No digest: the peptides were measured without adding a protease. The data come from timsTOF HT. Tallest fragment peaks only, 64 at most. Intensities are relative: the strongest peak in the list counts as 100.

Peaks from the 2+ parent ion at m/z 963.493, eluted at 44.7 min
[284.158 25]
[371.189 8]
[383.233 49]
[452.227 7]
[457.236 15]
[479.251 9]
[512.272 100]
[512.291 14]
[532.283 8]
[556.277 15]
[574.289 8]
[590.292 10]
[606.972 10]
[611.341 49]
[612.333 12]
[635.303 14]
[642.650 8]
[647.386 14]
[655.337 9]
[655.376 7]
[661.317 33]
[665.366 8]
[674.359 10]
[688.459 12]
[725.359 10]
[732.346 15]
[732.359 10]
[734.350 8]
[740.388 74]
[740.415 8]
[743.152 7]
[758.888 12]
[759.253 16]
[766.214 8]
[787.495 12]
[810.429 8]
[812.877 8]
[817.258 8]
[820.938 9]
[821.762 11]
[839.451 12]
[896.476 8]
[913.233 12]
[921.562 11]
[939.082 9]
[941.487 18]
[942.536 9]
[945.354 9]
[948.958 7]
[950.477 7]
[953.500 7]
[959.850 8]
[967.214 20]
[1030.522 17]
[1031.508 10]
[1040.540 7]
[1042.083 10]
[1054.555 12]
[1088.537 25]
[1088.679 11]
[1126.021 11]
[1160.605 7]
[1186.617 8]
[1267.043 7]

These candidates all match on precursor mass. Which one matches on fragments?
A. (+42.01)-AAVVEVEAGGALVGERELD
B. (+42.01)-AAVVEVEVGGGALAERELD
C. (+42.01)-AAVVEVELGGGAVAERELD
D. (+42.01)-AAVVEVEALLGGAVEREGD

Answer: B
Matched ions (b and y): 8 for A, 13 for B, 9 for C and 6 for D.

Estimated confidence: 99%
Explained peaks:
b3	284.158
b4	383.233
b5	512.272
y4	532.283
b6	611.341
y5	661.317
y6	732.346
b7	740.388
b8	839.451
b9	896.476
b10	953.500
y10	1030.522
y12	1186.617